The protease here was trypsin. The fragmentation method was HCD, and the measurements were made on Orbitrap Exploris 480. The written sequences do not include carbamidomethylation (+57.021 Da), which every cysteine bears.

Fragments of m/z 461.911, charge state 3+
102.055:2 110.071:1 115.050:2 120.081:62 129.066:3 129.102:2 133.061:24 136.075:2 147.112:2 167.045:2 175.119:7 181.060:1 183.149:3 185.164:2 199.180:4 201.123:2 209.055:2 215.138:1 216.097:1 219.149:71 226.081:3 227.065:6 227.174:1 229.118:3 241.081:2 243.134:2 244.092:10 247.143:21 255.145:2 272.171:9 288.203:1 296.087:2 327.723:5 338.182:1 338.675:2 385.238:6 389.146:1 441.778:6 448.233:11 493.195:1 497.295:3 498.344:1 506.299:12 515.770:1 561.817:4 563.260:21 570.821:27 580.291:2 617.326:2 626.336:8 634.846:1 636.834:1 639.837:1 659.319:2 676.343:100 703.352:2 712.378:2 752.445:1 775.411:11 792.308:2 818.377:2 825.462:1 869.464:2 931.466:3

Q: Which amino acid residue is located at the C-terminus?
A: The residue is arginine (R).

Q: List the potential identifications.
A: DQEELDRLLPR - firm, 99%

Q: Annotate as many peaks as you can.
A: 570.821: y9²⁺, 506.299: y8²⁺, 244.092: b2, 272.171: y2, 626.336: y10-NH3²⁺, 175.119: y1, 385.238: y6²⁺, 227.065: b2-NH3, 441.778: y7²⁺, 327.723: y5²⁺, 561.817: y9-H2O²⁺, 497.295: y8-H2O²⁺, 226.081: b2-H2O, 255.145: y2-NH3, 102.055: imm. E, 216.097: a2, 634.846: y10²⁺, 752.445: y6-NH3
Probably mixed in: FVLDCLR [z=2] - 247.143: b2, 288.203: y2, 448.233: y3, 563.260: y4, 676.343: y5, 775.411: y6